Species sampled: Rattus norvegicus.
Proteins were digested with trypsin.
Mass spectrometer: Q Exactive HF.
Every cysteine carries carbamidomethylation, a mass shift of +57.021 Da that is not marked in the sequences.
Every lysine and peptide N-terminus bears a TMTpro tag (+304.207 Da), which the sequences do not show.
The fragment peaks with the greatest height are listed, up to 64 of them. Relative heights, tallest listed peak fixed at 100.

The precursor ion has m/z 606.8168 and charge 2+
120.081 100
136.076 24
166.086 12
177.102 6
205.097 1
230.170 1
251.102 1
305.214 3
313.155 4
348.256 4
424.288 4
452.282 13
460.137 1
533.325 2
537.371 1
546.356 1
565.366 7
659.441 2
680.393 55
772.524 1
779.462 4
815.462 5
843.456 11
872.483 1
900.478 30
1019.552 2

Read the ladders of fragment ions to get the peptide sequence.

A precursor at m/z 606.8168 with charge 2+ means a neutral mass of 1211.619 Da.

b ladder (N-terminus first), start = proton (1.007):
b1 452.282: +451.275 = F with the terminal +304.21
b2 565.366: +113.084 = L/I
b3 680.393: +115.027 = D
b4 843.456: +163.063 = Y
b5 900.478: +57.022 = G
Taking water and the last b ion from MH+ leaves 294.14 = possibly F + F

Sequence with mass gaps: FLDYG[294.14]. L = Leu or Ile.

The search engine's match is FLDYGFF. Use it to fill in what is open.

Gap 294.14 -> FF (294.137)
Calculated mass 1211.619 Da; observed 1211.619 Da.

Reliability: confident
Matched peaks:
120.081 → imm. F
136.076 → imm. Y
166.086 → y1
177.102 → GF-28 internal
205.097 → GF internal
305.214 → tag ion
313.155 → y2
424.288 → a1
452.282 → b1
537.371 → a2
565.366 → b2
680.393 → b3
815.462 → a4
843.456 → b4
872.483 → a5
900.478 → b5